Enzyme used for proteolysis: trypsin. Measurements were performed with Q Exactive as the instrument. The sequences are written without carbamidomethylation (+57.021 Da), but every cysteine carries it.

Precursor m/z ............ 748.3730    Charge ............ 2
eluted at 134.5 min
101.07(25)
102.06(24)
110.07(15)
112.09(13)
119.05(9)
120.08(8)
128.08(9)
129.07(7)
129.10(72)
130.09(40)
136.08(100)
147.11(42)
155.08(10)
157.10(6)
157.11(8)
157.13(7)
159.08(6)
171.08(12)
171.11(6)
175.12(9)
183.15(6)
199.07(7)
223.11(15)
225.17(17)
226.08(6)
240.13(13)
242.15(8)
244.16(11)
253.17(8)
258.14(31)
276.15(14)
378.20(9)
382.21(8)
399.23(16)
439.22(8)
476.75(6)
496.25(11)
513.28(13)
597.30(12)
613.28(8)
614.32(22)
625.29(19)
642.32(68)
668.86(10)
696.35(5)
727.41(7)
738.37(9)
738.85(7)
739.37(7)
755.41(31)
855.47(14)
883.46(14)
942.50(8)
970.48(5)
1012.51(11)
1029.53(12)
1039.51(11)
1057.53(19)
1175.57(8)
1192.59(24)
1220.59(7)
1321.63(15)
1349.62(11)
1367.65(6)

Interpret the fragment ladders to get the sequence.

Charge 2+ and m/z 748.3730 put the neutral mass of the precursor at 1494.731 Da.

y series (read from the C-terminus; start 19.018, water plus a proton):
y1 147.11: +128.09 = K
y2 276.15: +129.04 = E
y3 439.22: +163.07 = Y
y5 613.28: +174.06 = a gap consistent with S + S
From the last y ion to the intact peptide (MH+): 882.46 = a stretch of undetermined residues

Stepping through the b ions from the N-terminus, beginning from a proton (1.007):
b? 399.23: +398.22 = a stretch of undetermined residues
b? 513.28: +114.05 = N
b? 642.32: +129.04 = E
b? 755.41: +113.09 = L/I
b? 883.46: +128.05 = Q
b? 970.48: +87.02 = S
b? 1057.53: +87.05 = S
b? 1220.59: +163.06 = Y
b? 1349.62: +129.03 = E
Subtracting water and the last b ion from MH+: 128.11 = K

Combined: {398.22}NELQSSYEK. These steps give only the mass of each gap. Read L as L or I.

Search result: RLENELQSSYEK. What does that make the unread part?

398.22 = RLE (calculated 398.228)
Peptide mass: 1494.731 Da (calculated).

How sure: very high, 99%
Fragment annotation:
immonium Q 101.07
immonium E 102.06
immonium R-NH3 112.09
y1-H2O 129.10
y1-NH3 130.09
immonium Y 136.08
y1 147.11
int. LQ 242.15
b2-NH3 253.17
y2-H2O 258.14
y2 276.15
b6^2 378.20
b3-NH3 382.21
b3 399.23
y3 439.22
b8-H2O^2 476.75
b4-NH3 496.25
b4 513.28
y5 613.28
a5 614.32
b5-NH3 625.29
b5 642.32
a6 727.41
b6-NH3 738.37
prec-H2O^2 739.37
b6 755.41
a7 855.47
b7 883.46
a8 942.50
b8 970.48
a9 1029.53
b9-H2O 1039.51
b9 1057.53
a10 1192.59
b10 1220.59
y11-H2O 1321.63
b11 1349.62